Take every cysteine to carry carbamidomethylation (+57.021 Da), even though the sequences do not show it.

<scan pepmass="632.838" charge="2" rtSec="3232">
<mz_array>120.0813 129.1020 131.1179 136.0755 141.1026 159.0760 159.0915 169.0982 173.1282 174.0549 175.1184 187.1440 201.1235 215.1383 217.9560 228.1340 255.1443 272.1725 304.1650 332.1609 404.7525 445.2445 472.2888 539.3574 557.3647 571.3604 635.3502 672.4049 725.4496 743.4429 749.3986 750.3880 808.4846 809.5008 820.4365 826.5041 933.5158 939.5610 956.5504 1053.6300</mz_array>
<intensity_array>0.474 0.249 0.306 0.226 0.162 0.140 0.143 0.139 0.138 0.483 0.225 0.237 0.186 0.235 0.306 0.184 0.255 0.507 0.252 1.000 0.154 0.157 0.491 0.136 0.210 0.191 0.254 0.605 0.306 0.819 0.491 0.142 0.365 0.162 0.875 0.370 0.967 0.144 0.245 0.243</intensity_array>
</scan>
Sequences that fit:
#1 LW[+31.9898]IANYSLPR	0.90
Elemental formula: C59H89N15O16 | Share of listed intensity explained: 47% | Cleavages seen: 7 of 9
Annotation:
- b(2), 332.1609
- y(8), 933.5158
- y(7), 820.4365
- y(2), 272.1725
- y(6), 749.3986
- y(4), 472.2888
- y(2)-NH3, 255.1443
- y(5), 635.3502
- a(2), 304.1650
- Y immonium, 136.0755
- y(1), 175.1184
- SL internal, 201.1235
- b(3), 445.2445
- W immonium, 159.0915
- SL-CO internal, 173.1282

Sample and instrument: The analysed material came from Homo sapiens. The enzyme used for digestion was trypsin. Data were collected with HCD fragmentation on Q Exactive.